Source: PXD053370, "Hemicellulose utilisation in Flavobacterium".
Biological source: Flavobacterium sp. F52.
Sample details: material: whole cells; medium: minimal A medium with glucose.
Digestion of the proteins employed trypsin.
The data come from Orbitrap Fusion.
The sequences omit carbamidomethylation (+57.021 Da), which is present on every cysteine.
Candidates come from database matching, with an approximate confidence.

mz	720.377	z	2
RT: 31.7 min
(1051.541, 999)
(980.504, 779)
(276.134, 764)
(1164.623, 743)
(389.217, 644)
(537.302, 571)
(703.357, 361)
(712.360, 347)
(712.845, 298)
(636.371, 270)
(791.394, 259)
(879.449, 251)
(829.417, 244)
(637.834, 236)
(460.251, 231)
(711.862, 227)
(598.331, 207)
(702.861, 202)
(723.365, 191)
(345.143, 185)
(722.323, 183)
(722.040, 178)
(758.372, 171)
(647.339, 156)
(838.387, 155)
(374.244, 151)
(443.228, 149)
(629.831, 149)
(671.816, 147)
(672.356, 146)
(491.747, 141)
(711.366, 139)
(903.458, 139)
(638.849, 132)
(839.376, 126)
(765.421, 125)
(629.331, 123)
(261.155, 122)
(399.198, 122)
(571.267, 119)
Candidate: FQLATNEVYINK (0.99)
Formula: C66H102N16O20
Backbone bonds with an ion: 9 of 11
Measured neutral mass: 1438.739 Da
Order taken from the database: F1-Q2, N11-K12
Fragment annotation:
y2	261.16
b2	276.13
TNE internal	345.14
y3	374.24
b3	389.22
b4-NH3	443.23
b4	460.25
y4	537.30
y5	636.37
y11-H2O++	637.83
prec-NH3++	711.86
prec-NH3++ 13C	712.36
y6	765.42
y7	879.45
b8	903.46
y8	980.50
y9	1051.54
y10	1164.62